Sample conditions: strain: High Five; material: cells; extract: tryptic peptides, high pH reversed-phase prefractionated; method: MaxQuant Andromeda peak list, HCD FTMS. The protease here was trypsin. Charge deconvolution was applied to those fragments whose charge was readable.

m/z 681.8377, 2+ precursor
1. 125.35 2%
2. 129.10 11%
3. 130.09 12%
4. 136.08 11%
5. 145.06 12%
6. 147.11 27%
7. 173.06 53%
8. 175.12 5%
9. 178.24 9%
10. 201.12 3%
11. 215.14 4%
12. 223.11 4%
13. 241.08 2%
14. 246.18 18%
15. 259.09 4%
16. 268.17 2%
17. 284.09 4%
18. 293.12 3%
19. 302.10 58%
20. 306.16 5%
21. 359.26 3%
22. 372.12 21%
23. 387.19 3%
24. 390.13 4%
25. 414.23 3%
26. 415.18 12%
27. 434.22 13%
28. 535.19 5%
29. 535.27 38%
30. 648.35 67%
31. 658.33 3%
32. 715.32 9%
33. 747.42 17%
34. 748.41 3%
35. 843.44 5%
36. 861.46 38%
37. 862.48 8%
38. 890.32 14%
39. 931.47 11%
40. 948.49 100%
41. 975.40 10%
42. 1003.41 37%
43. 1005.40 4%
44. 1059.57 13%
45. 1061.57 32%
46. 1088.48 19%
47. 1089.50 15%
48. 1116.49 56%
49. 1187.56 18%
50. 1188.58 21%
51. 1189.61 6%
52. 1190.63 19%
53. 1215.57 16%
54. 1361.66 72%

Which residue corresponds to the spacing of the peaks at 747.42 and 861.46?
A residue mass of 114.04, that of asparagine (N), matches the observed gap of 114.04.

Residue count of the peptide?
11 amino acid residues.

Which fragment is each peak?
mz,ion
175.12,y1 +R
306.16,y2 +M
434.22,y3 +Q
535.27,y4 +T
648.35,y5 +L
747.42,y6 +V
861.46,y7 +N
948.49,y8 +S
1061.57,y9 +L
1190.63,y10 +E
173.06,b1 +(+43.01)-E
302.10,b2 +E
415.18,b3 +L
715.32,b6 +SNV
931.47,y8-NH3
284.09,b2-H2O
145.06,a1
387.19,a3
201.12,internal LS
215.14,internal LT
414.23,internal LSNV

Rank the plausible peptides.
(+43.01)-EELSNVLTQMR
Assignment confidence: strong, 90%